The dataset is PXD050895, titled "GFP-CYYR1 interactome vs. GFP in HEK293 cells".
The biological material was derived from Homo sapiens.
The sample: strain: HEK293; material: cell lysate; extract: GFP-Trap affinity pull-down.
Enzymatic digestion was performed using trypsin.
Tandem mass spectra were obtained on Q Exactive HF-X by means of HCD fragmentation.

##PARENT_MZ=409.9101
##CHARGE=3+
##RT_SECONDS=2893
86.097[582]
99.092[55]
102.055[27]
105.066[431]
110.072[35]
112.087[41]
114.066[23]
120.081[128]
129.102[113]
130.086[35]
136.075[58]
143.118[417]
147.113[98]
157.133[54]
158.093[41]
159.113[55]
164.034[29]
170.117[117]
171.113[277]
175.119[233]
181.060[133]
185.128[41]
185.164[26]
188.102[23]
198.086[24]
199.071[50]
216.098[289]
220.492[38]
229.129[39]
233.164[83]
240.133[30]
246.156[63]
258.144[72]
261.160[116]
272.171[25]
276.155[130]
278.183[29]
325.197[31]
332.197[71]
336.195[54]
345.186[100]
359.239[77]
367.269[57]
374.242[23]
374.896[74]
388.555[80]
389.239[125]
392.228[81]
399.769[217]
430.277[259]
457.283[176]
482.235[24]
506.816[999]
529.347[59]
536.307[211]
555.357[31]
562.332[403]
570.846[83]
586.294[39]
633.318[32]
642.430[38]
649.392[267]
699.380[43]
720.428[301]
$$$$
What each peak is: y1 (175.12) | y2 (246.16) | y3 (359.24) | y4 (430.28) | y5 (529.35) | y6 (642.43) | y7^2+ (399.77) | y8^2+ (457.28) | y9^2+ (506.82) | y10^2+ (570.85) | b2 (216.10) | b5 (586.29) | b6 (699.38) | y1-NH3 (158.09) | y2-NH3 (229.13) | y10-NH3^2+ (562.33) | b2-H2O (198.09) | b2-NH3 (199.07) | a2 (188.10) | int(AL-CO) (157.13) | int(AL) (185.13) | imm(L/I) (86.10) | imm(R-NH3) (112.09)
Top candidate: SQVDRLVALAR, secure, 99%
Calculated monoisotopic mass: 1226.7095 Da; Bond coverage: 10 of 10; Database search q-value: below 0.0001; Source protein: Isochorismatase domain-containing protein 2 (ISOC2, Q96AB3); Location: 140-150; Organism: Homo sapiens; Observed mass: 1226.708 Da; Order not fixed by the main ion series: none
Another precursor seems to contribute: VAIFIEK, 2+, precursor 410.25. Ions: y1 (147.11) | b2 (171.11) | y2 (276.16) | y3 (389.24) | y4 (536.31) | y5 (649.39) | y6 (720.43)